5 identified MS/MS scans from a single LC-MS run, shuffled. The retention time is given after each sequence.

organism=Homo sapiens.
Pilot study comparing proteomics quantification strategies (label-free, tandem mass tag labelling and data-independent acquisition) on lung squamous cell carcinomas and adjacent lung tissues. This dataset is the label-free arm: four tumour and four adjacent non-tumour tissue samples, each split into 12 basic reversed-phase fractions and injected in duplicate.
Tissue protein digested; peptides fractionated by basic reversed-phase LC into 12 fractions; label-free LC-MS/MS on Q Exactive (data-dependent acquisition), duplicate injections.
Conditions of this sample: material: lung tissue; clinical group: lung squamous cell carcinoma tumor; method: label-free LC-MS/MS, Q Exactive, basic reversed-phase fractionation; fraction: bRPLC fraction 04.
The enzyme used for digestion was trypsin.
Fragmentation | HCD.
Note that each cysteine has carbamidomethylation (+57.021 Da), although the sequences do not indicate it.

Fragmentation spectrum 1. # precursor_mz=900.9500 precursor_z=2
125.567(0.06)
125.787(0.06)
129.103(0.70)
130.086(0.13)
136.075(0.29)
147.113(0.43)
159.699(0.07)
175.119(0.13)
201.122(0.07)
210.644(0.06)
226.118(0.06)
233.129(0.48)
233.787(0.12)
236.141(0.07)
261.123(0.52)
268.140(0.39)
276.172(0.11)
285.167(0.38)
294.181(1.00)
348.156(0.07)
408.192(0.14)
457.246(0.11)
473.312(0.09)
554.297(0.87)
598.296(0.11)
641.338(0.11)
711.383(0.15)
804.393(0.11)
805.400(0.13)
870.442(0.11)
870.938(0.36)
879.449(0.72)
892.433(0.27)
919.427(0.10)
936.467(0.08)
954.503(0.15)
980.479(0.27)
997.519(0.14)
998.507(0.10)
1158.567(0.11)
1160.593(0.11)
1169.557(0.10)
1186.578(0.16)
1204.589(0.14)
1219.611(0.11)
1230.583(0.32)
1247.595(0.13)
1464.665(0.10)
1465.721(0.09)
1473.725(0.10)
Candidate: QRPSEIK(carb)DYSPYFK
ID confidence: high
Not ruled out: (carb)-QRPSEIKDYSPYFK (very low)
Too few site-determining ions to place the modification firmly.
Matched peaks (top candidate):
mz,ion
147.113,y1
294.181,y2
457.246,y3
554.297,y4
641.338,y5
804.393,y6
919.427,y7
285.167,b2
598.296,b5
711.383,b6
997.519,b8
1247.595,b10
129.103,y1-H2O
130.086,y1-NH3
276.172,y2-H2O
1186.578,y9-NH3
268.140,b2-NH3
980.479,b8-NH3
1230.583,b10-NH3
1219.611,a10
892.433,precursor-NH3²⁺
233.129,int PY-CO
261.123,int PY
348.156,int YSP
408.192,int PYF
136.075,Imm-Y
tR = 28.0 min

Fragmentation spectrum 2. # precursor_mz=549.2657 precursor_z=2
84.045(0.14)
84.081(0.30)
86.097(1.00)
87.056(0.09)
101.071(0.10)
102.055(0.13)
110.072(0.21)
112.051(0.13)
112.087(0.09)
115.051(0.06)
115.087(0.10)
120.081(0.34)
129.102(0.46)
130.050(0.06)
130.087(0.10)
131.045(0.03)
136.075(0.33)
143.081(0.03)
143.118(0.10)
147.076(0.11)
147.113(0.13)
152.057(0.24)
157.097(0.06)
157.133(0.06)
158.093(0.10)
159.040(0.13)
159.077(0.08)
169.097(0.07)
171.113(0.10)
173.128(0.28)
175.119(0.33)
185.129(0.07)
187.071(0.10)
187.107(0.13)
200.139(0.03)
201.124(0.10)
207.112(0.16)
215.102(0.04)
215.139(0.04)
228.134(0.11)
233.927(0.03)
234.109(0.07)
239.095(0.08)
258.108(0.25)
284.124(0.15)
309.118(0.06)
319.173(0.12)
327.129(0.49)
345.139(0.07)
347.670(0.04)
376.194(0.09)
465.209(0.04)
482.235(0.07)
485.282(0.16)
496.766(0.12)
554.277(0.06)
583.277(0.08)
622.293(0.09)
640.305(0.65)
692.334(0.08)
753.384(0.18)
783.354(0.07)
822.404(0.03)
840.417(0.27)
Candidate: (carb)-DVSLGTYGSR
ID confidence: very high
Not ruled out: none found
Matched peaks:
mz,ion
175.119,y1
319.173,y3
482.235,y4
583.277,y5
640.305,y6
753.384,y7
840.417,y8
159.040,b1
258.108,b2
345.139,b3
158.093,y1-NH3
465.209,y4-NH3
622.293,y6-H2O
822.404,y8-H2O
327.129,b3-H2O
131.045,a1
143.118,int LG-CO
159.077,int GT
169.097,int VS-H2O
171.113,int LG
173.128,int SL-CO
187.107,int VS
201.124,int SL
86.097,Imm-L/I
112.087,Imm-R-NH3
136.075,Imm-Y
tR = 28.7 min

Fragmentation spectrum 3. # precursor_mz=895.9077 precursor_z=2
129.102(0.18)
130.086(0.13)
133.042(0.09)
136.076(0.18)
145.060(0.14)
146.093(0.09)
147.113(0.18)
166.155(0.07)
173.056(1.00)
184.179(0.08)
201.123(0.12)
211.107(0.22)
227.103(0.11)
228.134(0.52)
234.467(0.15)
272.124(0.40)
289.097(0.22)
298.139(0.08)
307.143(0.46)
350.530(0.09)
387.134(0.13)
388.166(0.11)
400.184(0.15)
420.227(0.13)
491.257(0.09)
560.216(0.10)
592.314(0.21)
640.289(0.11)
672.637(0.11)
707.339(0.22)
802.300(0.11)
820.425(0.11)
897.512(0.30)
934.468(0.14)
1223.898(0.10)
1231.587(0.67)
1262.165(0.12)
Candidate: (carb)-EVQCPEANIDTALCK
ID confidence: very high
Not ruled out: none found
Matched peaks:
mz,ion
147.113,y1
307.143,y2
420.227,y3
592.314,y5
707.339,y6
820.425,y7
934.468,y8
1231.587,y11
173.056,b1
272.124,b2
400.184,b3
560.216,b4
129.102,y1-H2O
130.086,y1-NH3
145.060,a1
227.103,int PE
228.134,int VQ
289.097,int QC
298.139,int PEA
387.134,int CPE
388.166,int VQC
640.289,int PEANID
133.042,Imm-C(cam)
tR = 38.2 min

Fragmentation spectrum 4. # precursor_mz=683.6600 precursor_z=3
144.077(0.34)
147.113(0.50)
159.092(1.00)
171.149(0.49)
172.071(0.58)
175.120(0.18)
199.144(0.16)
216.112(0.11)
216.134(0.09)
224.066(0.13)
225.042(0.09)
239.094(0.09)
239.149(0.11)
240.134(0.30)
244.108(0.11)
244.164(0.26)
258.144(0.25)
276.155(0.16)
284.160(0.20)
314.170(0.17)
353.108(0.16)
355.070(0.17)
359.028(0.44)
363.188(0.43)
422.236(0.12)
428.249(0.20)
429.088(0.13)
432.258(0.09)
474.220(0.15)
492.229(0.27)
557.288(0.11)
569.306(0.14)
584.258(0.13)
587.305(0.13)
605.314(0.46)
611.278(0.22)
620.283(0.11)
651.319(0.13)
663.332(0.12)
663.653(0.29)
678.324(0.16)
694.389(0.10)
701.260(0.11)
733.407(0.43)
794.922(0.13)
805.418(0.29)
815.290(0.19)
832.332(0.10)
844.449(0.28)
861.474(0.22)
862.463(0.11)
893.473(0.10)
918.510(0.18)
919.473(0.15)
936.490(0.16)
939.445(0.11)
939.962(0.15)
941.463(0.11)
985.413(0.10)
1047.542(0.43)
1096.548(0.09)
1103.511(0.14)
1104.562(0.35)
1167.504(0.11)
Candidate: (carb)-QCEKENLGWQKLESEK
ID confidence: very high
Not ruled out: none found
Matched peaks:
mz,ion
147.113,y1
276.155,y2
363.188,y3
492.229,y4
605.314,y5
733.407,y6
861.474,y7
1047.542,y8
1104.562,y9
794.922,y13²⁺
939.445,y15²⁺
172.071,b1
832.332,b6
258.144,y2-H2O
474.220,y4-H2O
587.305,y5-H2O
844.449,y7-NH3
422.236,y7-H2O²⁺
701.260,b5-NH3
815.290,b6-NH3
985.413,b8-NH3
144.077,a1
216.112,int GW-CO
244.108,int GW
159.092,Imm-W
tR = 22.9 min

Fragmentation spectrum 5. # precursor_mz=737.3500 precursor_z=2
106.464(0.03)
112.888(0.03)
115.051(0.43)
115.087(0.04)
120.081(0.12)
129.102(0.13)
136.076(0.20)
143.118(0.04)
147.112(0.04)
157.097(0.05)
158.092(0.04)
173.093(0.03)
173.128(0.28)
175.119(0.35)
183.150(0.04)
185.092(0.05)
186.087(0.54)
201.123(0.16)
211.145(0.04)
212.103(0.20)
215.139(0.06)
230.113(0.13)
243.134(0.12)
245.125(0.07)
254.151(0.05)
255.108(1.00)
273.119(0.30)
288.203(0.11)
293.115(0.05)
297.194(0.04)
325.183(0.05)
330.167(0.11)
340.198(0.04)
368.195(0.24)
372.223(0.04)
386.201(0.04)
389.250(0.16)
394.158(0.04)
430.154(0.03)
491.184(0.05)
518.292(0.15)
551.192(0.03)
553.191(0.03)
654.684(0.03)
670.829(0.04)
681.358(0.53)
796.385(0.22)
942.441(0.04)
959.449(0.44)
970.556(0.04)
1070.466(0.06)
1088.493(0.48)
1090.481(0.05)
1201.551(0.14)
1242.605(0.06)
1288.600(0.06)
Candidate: (carb)-AASLEYDYETIR
ID confidence: very high
Not ruled out: none found
Matched peaks:
mz,ion
175.119,y1
288.203,y2
389.250,y3
518.292,y4
681.358,y5
796.385,y6
959.449,y7
1088.493,y8
1288.600,y10
115.051,b1
186.087,b2
273.119,b3
386.201,b4
372.223,y3-NH3
1070.466,y8-H2O
255.108,b3-H2O
368.195,b4-H2O
158.092,a2
245.125,a3
173.128,int SL-CO
201.123,int SL
215.139,int TI
243.134,int LE
293.115,int EY
330.167,int SLE
394.158,int YET
136.076,Imm-Y
tR = 50.0 min